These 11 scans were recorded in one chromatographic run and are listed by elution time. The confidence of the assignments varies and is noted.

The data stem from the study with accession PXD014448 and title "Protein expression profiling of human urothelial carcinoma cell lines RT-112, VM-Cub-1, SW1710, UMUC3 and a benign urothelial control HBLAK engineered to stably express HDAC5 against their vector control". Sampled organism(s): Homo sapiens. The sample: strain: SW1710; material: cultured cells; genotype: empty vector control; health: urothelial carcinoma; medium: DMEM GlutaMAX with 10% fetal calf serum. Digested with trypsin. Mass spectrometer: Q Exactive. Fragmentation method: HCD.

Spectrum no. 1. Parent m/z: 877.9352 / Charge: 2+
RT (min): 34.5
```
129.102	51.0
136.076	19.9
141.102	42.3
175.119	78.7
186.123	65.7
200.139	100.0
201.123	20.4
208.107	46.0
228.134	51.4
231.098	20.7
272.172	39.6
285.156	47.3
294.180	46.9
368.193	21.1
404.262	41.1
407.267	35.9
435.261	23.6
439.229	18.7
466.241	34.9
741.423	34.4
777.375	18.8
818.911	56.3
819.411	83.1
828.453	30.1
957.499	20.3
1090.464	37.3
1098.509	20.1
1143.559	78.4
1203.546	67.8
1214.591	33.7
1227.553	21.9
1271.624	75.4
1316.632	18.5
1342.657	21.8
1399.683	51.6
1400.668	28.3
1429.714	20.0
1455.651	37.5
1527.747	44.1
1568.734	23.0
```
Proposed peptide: no peptide assigned

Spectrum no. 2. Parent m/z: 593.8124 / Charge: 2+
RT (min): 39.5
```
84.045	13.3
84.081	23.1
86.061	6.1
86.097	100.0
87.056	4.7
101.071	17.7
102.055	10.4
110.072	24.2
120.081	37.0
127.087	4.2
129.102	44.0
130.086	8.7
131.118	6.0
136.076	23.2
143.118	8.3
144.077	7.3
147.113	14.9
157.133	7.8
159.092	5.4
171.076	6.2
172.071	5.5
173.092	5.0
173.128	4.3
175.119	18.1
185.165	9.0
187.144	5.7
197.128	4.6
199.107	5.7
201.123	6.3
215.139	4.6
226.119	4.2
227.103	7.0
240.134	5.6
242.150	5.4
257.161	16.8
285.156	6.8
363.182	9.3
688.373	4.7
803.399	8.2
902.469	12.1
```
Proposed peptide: [Carbamidomethyl]-NLVDNITGQR - medium, 75%
Matched peaks: 175.119 y1, 688.373 y6, 803.399 y7, 902.469 y8, 172.071 b1, 285.156 b2, 144.077 a1, 257.161 a2, 84.045 Imm-Q-NH3, 86.097 Imm-L/I, 87.056 Imm-N, 101.071 Imm-Q

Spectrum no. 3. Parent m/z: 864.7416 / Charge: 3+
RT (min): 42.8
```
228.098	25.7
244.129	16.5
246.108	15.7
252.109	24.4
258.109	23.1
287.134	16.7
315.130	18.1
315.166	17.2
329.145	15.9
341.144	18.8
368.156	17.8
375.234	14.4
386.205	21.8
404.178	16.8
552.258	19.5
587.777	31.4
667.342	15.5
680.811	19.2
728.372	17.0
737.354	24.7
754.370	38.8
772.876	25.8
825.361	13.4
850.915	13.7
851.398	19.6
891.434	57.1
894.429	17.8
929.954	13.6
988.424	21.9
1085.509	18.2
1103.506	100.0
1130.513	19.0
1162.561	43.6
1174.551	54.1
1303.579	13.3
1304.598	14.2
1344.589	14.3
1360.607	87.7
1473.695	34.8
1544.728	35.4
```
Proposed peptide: QQQEDMTILLSEVSAAC[Carbamidomethyl]LHC[Carbamidomethyl]EK via the M+2 peak - low, 45%; or Q[Deamidated]QQEDMTILLSEVSAAC[Carbamidomethyl]LHC[Carbamidomethyl]EK via the M+1 peak - very low, 10%
Either deamidation, or the instrument picked a heavier isotope.
Matched peaks (best match): 988.424 y8, 1174.551 y10, 587.777 y10++, 1303.579 y11, 1103.506 y19++, 368.156 b3-NH3

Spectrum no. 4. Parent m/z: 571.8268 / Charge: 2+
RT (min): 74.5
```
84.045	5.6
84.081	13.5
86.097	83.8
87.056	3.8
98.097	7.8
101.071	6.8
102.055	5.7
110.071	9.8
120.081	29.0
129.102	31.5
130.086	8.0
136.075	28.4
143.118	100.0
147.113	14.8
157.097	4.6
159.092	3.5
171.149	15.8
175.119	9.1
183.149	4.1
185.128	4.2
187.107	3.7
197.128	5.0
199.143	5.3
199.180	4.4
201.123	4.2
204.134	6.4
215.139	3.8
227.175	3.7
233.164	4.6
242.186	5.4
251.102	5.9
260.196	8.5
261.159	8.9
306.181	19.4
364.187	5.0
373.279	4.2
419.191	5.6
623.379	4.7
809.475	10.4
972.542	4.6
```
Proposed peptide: [Carbamidomethyl]-LYSVSYLLK - medium, 75%
Matched peaks: 147.113 y1, 260.196 y2, 373.279 y3, 623.379 y5, 809.475 y7, 972.542 y8, 129.102 y1-H2O, 130.086 y1-NH3, 242.186 y2-H2O, 143.118 a1, 306.181 a2, 187.107 internal SV, 199.180 internal LL-CO, 227.175 internal LL, 251.102 internal YS, 364.187 internal SYL, 84.081 Imm-K-NH3, 86.097 Imm-L/I, 136.075 Imm-Y

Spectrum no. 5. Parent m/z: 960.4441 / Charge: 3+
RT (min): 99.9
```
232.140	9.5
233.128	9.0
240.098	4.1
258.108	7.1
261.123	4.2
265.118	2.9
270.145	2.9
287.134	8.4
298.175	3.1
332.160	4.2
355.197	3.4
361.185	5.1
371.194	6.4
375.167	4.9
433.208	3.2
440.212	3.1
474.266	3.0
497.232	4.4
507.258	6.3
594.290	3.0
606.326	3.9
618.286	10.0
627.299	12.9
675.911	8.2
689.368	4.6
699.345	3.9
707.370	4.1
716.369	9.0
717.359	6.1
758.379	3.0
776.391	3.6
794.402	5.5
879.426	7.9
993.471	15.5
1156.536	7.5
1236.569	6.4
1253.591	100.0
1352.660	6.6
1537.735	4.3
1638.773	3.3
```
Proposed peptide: TSSISGPLS[Phospho]PAYTGQVPYNYNQLEGR - low, 50%; or TSS[Phospho]ISGPLSPAYTGQVPYNYNQLEGR - very low, 10%; or TS[Phospho]SISGPLSPAYTGQVPYNYNQLEGR - very low, 10%; or TSSIS[Phospho]GPLSPAYTGQVPYNYNQLEGR - very low, 10%
The site of the modification is ambiguous.
Matched peaks (best match): 232.140 y2, 361.185 y3, 474.266 y4, 716.369 y6, 879.426 y7, 440.212 y7++, 993.471 y8, 497.232 y8++, 1156.536 y9, 1253.591 y10, 627.299 y10++, 1352.660 y11, 1537.735 y13, 1638.773 y14, 699.345 y6-NH3, 1236.569 y10-NH3, 618.286 y10-H2O++, 258.108 b3-H2O, 371.194 b4-H2O, 233.128 internal PY-CO, 261.123 internal PY, 265.118 internal YT, 287.134 internal TGQ, 332.160 internal PAY, 355.197 internal ISGP, 375.167 internal PYN, 433.208 internal PAYT

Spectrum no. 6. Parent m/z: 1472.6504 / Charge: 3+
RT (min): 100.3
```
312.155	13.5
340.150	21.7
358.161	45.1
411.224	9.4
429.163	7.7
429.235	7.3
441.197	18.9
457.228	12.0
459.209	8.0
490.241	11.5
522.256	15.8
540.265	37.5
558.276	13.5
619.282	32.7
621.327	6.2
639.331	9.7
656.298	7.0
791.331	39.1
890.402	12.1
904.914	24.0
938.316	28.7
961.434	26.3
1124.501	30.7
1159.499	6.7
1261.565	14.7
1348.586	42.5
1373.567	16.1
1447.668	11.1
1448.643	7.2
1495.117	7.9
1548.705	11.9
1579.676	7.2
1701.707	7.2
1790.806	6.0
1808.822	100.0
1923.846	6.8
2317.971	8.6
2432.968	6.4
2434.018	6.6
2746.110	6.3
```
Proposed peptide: EEVVTVGNSVN[Deamidated]EGLNQPTDDSC[Carbamidomethyl]FDPYTVSHYAVGDEWER - very low, 35%; or EEVVTVGNSVNEGLNQPTDDSC[Carbamidomethyl]FDPYTVSHYAVGDEWER via the M+1 peak - very low, 35%; or EEVVTVGNSVNEGLN[Deamidated]QPTDDSC[Carbamidomethyl]FDPYTVSHYAVGDEWER - very low, 20%
Matched peaks (best match): 490.241 y3, 619.282 y4, 791.331 y6, 890.402 y7, 961.434 y8, 1124.501 y9, 1261.565 y10, 1348.586 y11, 1447.668 y12, 1548.705 y13, 1808.822 y15, 904.914 y15++, 1923.846 y16, 2317.971 y19, 1159.499 y19++, 2746.110 y23, 1373.567 y23++, 1579.676 y27++, 1701.707 y29++, 358.161 b3, 457.228 b4, 558.276 b5, 1790.806 y15-H2O, 340.150 b3-H2O, 540.265 b5-H2O, 639.331 b6-H2O, 429.235 a4, 429.163 internal PTDD

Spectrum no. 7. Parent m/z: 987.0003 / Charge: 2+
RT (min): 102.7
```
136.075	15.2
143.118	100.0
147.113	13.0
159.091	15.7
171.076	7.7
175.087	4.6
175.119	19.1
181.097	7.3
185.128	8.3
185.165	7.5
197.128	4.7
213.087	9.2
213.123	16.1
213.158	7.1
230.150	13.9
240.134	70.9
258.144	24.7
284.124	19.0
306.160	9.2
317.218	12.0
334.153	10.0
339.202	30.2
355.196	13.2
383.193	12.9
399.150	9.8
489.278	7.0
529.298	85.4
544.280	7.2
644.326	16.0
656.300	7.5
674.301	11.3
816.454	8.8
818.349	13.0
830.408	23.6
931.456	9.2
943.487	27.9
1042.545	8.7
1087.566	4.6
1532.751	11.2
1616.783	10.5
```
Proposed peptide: [Carbamidomethyl]-ISVGSDSDLVIWDPDAVK - medium, 75%
Matched peaks: 147.113 y1, 317.218 y3, 529.298 y5, 644.326 y6, 830.408 y7, 943.487 y8, 1042.545 y9, 1616.783 y15, 258.144 b2, 818.349 b8, 240.134 b2-H2O, 339.202 b3-H2O, 143.118 a1, 230.150 a2, 185.165 internal LV-CO, 213.087 internal DP, 213.158 internal LV, 284.124 internal PDA, 383.193 internal PDAV, 399.150 internal DPDA, 159.091 Imm-W

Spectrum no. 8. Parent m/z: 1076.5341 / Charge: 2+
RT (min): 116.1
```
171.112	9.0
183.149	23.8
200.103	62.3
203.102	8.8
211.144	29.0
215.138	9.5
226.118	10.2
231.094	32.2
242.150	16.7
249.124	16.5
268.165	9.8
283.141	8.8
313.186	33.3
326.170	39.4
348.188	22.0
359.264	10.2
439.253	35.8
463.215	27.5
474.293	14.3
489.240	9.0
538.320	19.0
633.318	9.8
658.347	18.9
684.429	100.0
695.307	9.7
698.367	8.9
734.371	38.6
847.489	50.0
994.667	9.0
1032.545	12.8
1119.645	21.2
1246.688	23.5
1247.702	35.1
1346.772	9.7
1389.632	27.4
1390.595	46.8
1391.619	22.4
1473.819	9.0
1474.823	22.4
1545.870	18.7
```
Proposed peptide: TEVNGFDPLFNAITGLN[Deamidated]GSGK - medium, 75%
Matched peaks: 348.188 y4, 463.215 y5, 633.318 y7, 734.371 y8, 1032.545 y11, 231.094 b2, 203.102 a2

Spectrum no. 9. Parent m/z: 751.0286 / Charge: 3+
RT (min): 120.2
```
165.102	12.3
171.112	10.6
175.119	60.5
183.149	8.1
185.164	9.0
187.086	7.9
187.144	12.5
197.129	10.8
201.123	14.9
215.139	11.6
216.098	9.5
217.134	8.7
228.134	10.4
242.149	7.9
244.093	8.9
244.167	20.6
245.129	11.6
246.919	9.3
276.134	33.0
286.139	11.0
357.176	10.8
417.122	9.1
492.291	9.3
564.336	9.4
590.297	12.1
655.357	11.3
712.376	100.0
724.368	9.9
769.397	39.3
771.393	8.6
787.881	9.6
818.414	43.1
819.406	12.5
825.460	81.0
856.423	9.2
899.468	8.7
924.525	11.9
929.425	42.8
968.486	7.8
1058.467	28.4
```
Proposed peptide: FQPPFFTLDVEC[Carbamidomethyl]GGGFYIR via the M+1 peak - fairly high, 90%
Matched peaks: 175.119 y1, 655.357 y5, 712.376 y6, 769.397 y7, 929.425 y8, 1058.467 y9, 276.134 b2, 187.144 internal TL-CO, 197.129 internal TL-H2O, 215.139 internal TL, 217.134 internal PF-CO, 245.129 internal PF, 590.297 internal PPFFT

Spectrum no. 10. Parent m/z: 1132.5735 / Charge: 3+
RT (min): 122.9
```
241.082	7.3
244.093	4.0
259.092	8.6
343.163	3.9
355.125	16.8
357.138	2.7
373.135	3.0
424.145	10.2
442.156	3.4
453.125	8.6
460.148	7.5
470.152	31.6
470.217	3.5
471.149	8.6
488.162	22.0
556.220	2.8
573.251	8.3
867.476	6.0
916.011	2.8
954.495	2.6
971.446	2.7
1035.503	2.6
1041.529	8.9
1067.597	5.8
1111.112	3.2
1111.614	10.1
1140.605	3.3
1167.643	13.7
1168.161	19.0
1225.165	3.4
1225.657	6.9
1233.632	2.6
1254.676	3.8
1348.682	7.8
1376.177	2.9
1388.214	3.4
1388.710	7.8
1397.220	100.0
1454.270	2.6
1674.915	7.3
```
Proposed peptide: EENDIPSC[Carbamidomethyl]DLSGFVRPNPIIVSSPLSTFFR via the M+2 peak - high, 99%
Matched peaks: 867.476 y7, 954.495 y8, 1041.529 y9, 1140.605 y10, 1674.915 y15, 916.011 y16++, 1067.597 y19++, 1111.112 y20++, 1167.643 y21++, 1225.165 y22++, 1348.682 y24++, 1397.220 y25++, 259.092 b2, 373.135 b3, 488.162 b4, 1388.214 y25-H2O++, 1388.710 y25-NH3++, 241.082 b2-H2O, 355.125 b3-H2O, 470.152 b4-H2O, 244.093 internal EN, 343.163 internal NDI, 460.148 internal PSC[Carbamidomethyl]D, 1111.614 y20++ iso1, 1225.657 y22++ iso1

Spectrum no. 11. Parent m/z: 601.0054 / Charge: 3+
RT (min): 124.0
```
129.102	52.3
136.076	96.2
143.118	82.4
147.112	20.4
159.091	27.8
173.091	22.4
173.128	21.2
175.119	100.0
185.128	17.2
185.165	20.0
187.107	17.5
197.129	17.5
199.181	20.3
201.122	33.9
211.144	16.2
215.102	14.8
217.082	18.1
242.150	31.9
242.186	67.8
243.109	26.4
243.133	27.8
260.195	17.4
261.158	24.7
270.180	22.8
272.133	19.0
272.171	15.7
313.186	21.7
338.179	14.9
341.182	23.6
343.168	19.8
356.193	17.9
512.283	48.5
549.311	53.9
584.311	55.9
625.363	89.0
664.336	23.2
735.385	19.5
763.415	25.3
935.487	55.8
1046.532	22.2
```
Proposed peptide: [Carbamidomethyl]-LVQNIIQTAVDQFVR - medium, 70%
Matched peaks: 175.119 y1, 549.311 y4, 664.336 y5, 763.415 y6, 935.487 y8, 270.180 b2, 512.283 b4, 625.363 b5, 1046.532 y9-NH3, 143.118 a1, 242.186 a2, 173.091 internal TA, 187.107 internal VD-CO, 215.102 internal VD, 242.150 internal IQ, 243.109 internal QN, 356.193 internal QNI